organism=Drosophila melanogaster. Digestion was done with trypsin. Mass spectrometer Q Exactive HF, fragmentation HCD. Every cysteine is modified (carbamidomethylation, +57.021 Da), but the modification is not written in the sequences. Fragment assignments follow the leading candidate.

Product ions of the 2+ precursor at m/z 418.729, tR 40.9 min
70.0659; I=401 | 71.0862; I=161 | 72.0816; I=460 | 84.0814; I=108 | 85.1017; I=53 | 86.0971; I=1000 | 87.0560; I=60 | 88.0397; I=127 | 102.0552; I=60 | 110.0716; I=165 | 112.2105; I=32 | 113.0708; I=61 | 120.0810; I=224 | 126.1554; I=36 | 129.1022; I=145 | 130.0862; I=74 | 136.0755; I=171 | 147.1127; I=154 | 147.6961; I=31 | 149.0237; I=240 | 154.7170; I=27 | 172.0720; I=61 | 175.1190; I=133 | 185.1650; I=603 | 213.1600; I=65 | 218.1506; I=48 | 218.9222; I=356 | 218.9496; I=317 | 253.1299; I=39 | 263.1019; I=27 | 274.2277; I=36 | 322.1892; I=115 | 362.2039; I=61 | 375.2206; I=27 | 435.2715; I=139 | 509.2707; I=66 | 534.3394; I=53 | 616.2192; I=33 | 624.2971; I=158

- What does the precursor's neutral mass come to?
  835.443 Da. Working: subtract the proton mass 1.00728 from the m/z, then multiply by 2.

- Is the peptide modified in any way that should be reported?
  No, none.

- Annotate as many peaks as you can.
  72.0816 → imm(V)
84.0814 → imm(K-NH3)
86.0971 → imm(L/I)
88.0397 → imm(D)
120.0810 → imm(F)
129.1022 → y1-H2O
130.0862 → y1-NH3
147.1127 → y1
185.1650 → a2
213.1600 → b2
218.1506 → y2
263.1019 → internal DF
362.2039 → y4
509.2707 → y5
624.2971 → y6

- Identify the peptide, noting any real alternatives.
  1) LVDFGSAK, secure